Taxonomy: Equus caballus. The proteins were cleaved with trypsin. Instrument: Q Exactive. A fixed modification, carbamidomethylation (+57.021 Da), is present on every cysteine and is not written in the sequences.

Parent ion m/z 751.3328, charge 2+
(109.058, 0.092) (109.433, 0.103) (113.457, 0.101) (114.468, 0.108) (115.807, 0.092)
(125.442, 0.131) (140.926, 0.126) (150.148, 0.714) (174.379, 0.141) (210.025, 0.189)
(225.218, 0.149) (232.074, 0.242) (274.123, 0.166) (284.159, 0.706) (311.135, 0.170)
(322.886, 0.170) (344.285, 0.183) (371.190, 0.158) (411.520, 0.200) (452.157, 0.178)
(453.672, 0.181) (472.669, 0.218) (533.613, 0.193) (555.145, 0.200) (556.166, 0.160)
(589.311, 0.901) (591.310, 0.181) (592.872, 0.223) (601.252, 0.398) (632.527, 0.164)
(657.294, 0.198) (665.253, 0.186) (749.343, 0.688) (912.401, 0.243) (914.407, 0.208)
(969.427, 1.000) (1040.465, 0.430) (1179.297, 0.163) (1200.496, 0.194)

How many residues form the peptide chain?
The peptide is 13 residues long.

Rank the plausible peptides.
#1 TSICAGYCPSMVR | 0.99

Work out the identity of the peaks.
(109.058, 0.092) [?] (109.433, 0.103) [?] (113.457, 0.101) [?] (114.468, 0.108) [?] (115.807, 0.092) [?]
(125.442, 0.131) [?] (140.926, 0.126) [?] (150.148, 0.714) [?] (174.379, 0.141) [?] (210.025, 0.189) [?]
(225.218, 0.149) [?] (232.074, 0.242) [internal CA] (274.123, 0.166) [internal IC] (284.159, 0.706) [b3-H2O] (311.135, 0.170) [?]
(322.886, 0.170) [?] (344.285, 0.183) [?] (371.190, 0.158) [?] (411.520, 0.200) [?] (452.157, 0.178) [internal CAGY]
(453.672, 0.181) [?] (472.669, 0.218) [?] (533.613, 0.193) [?] (555.145, 0.200) [?] (556.166, 0.160) [?]
(589.311, 0.901) [y5] (591.310, 0.181) [?] (592.872, 0.223) [?] (601.252, 0.398) [?] (632.527, 0.164) [?]
(657.294, 0.198) [y11^2+] (665.253, 0.186) [?] (749.343, 0.688) [y6] (912.401, 0.243) [y7] (914.407, 0.208) [?]
(969.427, 1.000) [y8] (1040.465, 0.430) [y9] (1179.297, 0.163) [?] (1200.496, 0.194) [y10]

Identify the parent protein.
Lutropin/choriogonadotropin subunit beta (LHB, P08751), residues 51 to 63.

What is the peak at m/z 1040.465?
The ion y9 gives the peak at m/z 1040.465; it corresponds to the last 9 residues (AGYCPSMVR), charge 1+.

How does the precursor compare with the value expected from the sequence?
Calculated m/z: 751.3334; error: -0.9 ppm.

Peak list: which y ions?
y5, y6, y7, y8, y9, y10 and y11.